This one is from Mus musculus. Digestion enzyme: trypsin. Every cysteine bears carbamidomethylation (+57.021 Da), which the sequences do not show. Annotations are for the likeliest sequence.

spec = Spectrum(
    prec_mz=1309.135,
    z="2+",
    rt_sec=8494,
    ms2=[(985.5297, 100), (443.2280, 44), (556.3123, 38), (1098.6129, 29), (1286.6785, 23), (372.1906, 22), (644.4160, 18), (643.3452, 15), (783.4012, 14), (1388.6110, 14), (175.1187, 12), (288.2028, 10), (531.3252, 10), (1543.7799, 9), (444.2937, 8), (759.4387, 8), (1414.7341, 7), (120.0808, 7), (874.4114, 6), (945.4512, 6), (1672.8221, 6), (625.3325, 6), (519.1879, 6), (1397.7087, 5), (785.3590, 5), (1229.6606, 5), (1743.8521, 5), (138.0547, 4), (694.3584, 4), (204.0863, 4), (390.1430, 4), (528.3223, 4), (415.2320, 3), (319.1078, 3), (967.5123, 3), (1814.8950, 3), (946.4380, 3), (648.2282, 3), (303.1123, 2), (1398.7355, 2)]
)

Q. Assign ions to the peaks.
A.
* 175.1187 = y1+ +R
* 288.2028 = y2+ +I
* 444.2937 = y4+ +GV
* 531.3252 = y5+ +S
* 759.4387 = y7+ +DL
* 985.5297 = y9+ +PE
* 1098.6129 = y10+ +L
* 1229.6606 = y11+ +M
* 1286.6785 = y12+ +G
* 1414.7341 = y13+ +Q
* 1543.7799 = y14+ +E
* 1672.8221 = y15+ +E
* 1743.8521 = y16+ +A
* 1814.8950 = y17+ +A
* 372.1906 = b3+ +(pyro)-QLF
* 443.2280 = b4+ +A
* 556.3123 = b5+ +L
* 643.3452 = b6+ +S
* 874.4114 = b8+ +CA
* 945.4512 = b9+ +A
* 1388.6110 = b13+
* 967.5123 = y9-H2O+
* 1397.7087 = y13-NH3+
* 625.3325 = b6-H2O+
* 785.3590 = b7-H2O+
* 415.2320 = a4+
* 303.1123 = int(CAA)
* 319.1078 = int(SCA)
* 390.1430 = int(SCAA)
* 120.0808 = imm F

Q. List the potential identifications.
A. {"(pyro)-QLFALSCAAEEQGMLPEDLSGVIR": "99%"}

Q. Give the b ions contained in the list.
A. b3, b4, b5, b6, b8, b9 and b13.